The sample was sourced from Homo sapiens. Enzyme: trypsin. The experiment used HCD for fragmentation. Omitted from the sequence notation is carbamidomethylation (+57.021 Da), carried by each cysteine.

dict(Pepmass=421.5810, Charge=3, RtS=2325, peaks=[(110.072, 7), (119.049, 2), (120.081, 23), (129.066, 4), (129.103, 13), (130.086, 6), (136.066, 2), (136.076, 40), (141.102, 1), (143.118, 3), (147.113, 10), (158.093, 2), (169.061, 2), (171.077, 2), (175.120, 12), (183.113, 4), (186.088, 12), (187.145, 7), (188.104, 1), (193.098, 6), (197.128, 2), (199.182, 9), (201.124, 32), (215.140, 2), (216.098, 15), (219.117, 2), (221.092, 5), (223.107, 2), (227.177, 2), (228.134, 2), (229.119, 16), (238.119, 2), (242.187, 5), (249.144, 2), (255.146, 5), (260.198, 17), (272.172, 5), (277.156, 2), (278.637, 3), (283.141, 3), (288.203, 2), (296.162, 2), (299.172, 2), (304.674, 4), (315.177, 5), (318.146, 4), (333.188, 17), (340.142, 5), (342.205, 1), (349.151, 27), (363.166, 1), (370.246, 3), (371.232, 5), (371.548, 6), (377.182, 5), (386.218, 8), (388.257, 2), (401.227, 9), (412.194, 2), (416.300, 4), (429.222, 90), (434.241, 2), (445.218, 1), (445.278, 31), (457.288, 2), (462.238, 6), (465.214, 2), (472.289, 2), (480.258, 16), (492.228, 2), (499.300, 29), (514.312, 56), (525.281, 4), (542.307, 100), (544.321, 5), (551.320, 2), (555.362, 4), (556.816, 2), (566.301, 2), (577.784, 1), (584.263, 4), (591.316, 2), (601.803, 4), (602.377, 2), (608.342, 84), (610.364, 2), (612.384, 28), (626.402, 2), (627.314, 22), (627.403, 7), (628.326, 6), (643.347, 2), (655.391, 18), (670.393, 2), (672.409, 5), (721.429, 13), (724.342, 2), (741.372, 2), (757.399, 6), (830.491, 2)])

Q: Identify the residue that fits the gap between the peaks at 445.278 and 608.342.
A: The observed gap, 163.064, agrees with the residue mass of tyrosine (Y), 163.063.

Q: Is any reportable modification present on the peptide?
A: The answer is no.

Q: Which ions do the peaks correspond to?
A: y1 at 147.113, y2 at 260.198, y3 at 388.257, y4 at 445.278, y5 at 608.342, y5^2 at 304.674, y6 at 721.429, b3 at 315.177, b3^2 at 158.093, b4 at 429.222, b5 at 542.307, b6 at 655.391, y1-18 at 129.103, y1-17 at 130.086, y2-18 at 242.187, y3-18 at 370.246, y3-17 at 371.232, y5-17 at 591.316, y5-17^2 at 296.162, b4-17 at 412.194, b5-17 at 525.281, a4 at 401.227, a5 at 514.312, internal GQ at 186.088, internal YG-28 at 193.098, internal LL-28 at 199.182, internal YG at 221.092, internal LL at 227.177, internal NL at 228.134, internal LY at 277.156, internal GQL at 299.172, internal YGQ at 349.151, internal LYGQ at 462.238, imm. Y at 136.076

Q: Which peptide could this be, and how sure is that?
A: RASNLLYGQLK (confidence 99%)

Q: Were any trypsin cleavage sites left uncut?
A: Yes, 1; the enzyme did not cut after R1.

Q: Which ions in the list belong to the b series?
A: b3, b4, b5 and b6.

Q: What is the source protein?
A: DnaJ homolog subfamily C member 10 (DNAJC10, Q8IXB1), residues 492 to 502.